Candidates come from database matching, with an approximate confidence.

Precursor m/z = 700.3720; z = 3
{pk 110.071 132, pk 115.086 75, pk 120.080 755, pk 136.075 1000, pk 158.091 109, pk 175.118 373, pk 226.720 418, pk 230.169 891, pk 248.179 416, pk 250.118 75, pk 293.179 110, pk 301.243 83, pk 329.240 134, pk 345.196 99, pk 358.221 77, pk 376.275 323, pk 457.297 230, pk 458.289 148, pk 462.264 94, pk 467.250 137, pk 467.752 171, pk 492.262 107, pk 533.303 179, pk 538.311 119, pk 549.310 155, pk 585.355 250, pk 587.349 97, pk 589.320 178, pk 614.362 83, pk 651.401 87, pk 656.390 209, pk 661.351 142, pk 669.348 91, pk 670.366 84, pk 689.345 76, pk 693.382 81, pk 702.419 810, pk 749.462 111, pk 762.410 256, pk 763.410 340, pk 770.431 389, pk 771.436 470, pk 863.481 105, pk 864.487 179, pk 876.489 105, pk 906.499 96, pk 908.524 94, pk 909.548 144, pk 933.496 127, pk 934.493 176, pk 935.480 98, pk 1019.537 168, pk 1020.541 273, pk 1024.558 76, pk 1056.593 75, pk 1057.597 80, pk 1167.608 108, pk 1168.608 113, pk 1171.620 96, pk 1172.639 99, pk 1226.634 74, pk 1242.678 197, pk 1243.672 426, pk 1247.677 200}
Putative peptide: (+229.16)-VQQANYFGSLTQASSIR, 99%
Mods: a TMT 6/10/11-plex tag on the N-terminus
Elemental formula: C89[13C]4H148N25[15N]O29
Mass error: -3.3 ppm
Explained intensity: 41%
Precursor neutral mass: 2098.094 Da
Peak annotations: 175.118 y(1) +R | 462.264 y(4) +SSI | 533.303 y(5) +A | 661.351 y(6) +Q | 762.410 y(7) +T | 1019.537 y(10) +GSL | 329.240 b(1) +(+229.16)-V | 457.297 b(2) +Q | 585.355 b(3) +Q | 656.390 b(4) +A | 770.431 b(5) +N | 933.496 b(6) +Y | 158.091 y(1)-17 | 301.243 a(1) | 120.080 imm(F) | 136.075 imm(Y) | 230.169 intact tag

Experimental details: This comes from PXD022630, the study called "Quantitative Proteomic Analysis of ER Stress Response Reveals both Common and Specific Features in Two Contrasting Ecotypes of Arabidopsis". Organism of origin: Arabidopsis thaliana. Recorded for this sample: material: whole seedlings. For digestion, trypsin was used. Fragment spectra were generated by HCD and measured on Q Exactive.